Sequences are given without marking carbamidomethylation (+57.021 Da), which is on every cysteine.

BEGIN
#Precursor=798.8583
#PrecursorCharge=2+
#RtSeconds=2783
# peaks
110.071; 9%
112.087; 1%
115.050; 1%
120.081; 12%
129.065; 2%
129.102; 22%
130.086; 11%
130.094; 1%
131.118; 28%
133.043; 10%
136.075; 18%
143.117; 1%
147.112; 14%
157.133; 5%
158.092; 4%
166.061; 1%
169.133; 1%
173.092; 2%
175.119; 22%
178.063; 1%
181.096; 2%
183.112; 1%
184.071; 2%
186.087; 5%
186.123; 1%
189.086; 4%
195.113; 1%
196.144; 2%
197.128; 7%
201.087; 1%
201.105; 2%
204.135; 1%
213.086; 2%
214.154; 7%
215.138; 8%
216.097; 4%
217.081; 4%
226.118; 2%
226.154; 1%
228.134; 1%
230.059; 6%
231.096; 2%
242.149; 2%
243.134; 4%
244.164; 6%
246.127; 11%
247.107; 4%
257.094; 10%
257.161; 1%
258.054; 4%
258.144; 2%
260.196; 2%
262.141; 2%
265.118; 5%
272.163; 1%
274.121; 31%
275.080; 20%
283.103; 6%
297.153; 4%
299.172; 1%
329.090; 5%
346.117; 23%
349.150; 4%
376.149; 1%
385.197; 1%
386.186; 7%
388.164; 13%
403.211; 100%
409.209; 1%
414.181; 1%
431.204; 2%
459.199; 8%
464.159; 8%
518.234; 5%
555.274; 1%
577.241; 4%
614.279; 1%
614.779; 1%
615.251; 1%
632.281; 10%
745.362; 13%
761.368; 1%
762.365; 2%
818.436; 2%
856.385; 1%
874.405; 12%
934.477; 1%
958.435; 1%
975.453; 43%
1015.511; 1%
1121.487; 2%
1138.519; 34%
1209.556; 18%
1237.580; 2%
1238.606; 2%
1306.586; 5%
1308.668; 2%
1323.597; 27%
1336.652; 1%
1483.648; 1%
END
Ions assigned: 112.09 imm. R-NH3; 133.04 imm. C(cam); 136.08 imm. Y; 158.09 y1-NH3; 175.12 y1; 186.09 int NA; 213.09 int DP; 215.14 int EL-CO; 228.13 int LN; 231.10 int TE; 243.13 int EL; 246.13 a2; 247.11 int YT-H2O; 265.12 int YT; 274.12 b2; 275.08 int CN; 346.12 int CNA; 349.15 int NAY; 386.19 y3-NH3; 388.16 b3; 403.21 y3; 431.20 a4; 459.20 b4; 518.23 y4; 615.25 y5-NH3; 632.28 y5; 745.36 y6; 874.41 y7; 958.44 y8-NH3; 975.45 y8; 1121.49 y9-NH3; 1138.52 y9; 1209.56 y10; 1323.60 y11
Proposed sequence: ICNAYTELNDPMR - 0.99
Theoretical neutral mass: 1595.7072 Da | Mass error: -3.2 ppm | Protein's organism: Homo sapiens | Observed mass: 1595.702 Da

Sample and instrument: This one is from Homo sapiens. Experimental condition: clinical group: rheumatoid arthritis; material: CD8+ T cells; treatment: tocilizumab; time: 4 months; method: LC-MS/MS Q Exactive. Dissociation method: HCD.